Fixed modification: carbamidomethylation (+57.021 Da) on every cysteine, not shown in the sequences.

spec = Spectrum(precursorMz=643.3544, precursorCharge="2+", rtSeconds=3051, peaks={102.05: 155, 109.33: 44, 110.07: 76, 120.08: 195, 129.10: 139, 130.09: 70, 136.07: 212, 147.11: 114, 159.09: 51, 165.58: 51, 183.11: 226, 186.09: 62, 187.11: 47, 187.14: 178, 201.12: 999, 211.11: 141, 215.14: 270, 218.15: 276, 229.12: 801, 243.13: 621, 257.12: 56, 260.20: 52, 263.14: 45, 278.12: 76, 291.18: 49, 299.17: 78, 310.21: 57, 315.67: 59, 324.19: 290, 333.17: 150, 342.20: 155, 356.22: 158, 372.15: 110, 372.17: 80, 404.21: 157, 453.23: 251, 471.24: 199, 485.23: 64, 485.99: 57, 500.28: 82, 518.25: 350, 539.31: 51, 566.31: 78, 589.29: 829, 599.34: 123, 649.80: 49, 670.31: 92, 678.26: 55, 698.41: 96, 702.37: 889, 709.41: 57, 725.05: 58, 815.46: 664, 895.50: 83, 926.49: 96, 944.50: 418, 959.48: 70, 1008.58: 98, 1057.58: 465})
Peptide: EVLELIANADAK
How sure: 99%
Bond coverage: 10 of 11; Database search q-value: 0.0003; Protein: Prosaposin-like (LOC116298099, A0A6P8I3B0); Protein positions: 328-339; Neutral mass: 1284.694 Da
Assignments: 201.12: a2 | 702.37: y7 | 589.29: y6 | 229.12: b2 | 815.46: y8 | 243.13: internal LE | 1057.58: y10 | 944.50: y9 | 518.25: y5 | 324.19: b3-H2O | 218.15: y2 | 215.14: internal LE-CO | 453.23: b4-H2O | 471.24: b4 | 356.22: internal LEL | 404.21: y4 | 102.05: a1 | 342.20: b3 | 333.17: y3 | 211.11: b2-H2O | 129.10: y1-H2O | 147.11: y1 | 372.15: internal ANAD | 926.49: y9-H2O | 299.17: internal IAN | 566.31: b5-H2O | 130.09: y1-NH3 | 186.09: internal AN | 257.12: internal ANA

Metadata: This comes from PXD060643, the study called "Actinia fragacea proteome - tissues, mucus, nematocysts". organism=Actinia fragacea. Recorded for this sample: extract: SDT buffer protein extract, trypsin digest. For digestion, trypsin was used. Run on Q Exactive HF.